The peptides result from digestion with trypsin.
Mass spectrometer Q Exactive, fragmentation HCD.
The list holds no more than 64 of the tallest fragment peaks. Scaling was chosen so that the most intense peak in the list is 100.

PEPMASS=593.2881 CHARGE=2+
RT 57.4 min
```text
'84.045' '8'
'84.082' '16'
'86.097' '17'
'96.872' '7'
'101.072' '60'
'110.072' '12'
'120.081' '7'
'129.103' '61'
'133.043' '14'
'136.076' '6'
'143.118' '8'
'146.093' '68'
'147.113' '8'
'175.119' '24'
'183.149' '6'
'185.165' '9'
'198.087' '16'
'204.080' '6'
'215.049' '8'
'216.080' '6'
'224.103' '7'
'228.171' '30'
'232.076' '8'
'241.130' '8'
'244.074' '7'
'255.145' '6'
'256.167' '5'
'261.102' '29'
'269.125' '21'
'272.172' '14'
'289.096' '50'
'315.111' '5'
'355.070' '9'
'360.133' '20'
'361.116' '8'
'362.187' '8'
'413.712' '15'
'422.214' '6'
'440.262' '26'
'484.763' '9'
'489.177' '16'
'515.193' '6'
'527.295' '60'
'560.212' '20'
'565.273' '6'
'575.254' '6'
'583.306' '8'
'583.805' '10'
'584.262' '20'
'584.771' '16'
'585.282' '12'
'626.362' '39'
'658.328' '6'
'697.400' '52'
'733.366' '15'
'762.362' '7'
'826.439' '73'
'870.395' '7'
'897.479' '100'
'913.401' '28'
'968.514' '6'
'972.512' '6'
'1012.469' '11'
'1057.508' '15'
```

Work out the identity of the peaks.
84.05 -> imm(E-H2O), 101.07 -> a1, 133.04 -> imm(C(cam)), 175.12 -> y1, 204.08 -> int C(cam)A-CO, 232.08 -> int C(cam)A, 255.15 -> y2-NH3, 261.10 -> a2, 272.17 -> y2, 289.10 -> b2, 360.13 -> b3, 361.12 -> int C(cam)AE, 440.26 -> y4, 489.18 -> b4, 527.30 -> y5, 560.21 -> b5, 584.77 -> precursor-NH3²⁺, 626.36 -> y6, 697.40 -> y7, 826.44 -> y8, 897.48 -> y9, 1057.51 -> y10

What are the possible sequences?
* (cam)-AC(cam)AEAVSPAPR [probable]

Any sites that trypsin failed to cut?
No missed sites.

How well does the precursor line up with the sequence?
Theoretical m/z 593.2877; mass error +0.7 ppm.

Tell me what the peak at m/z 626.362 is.
The annotation at m/z 626.362 is y6, which stands for the last 6 residues (VSPAPR), charge 1+.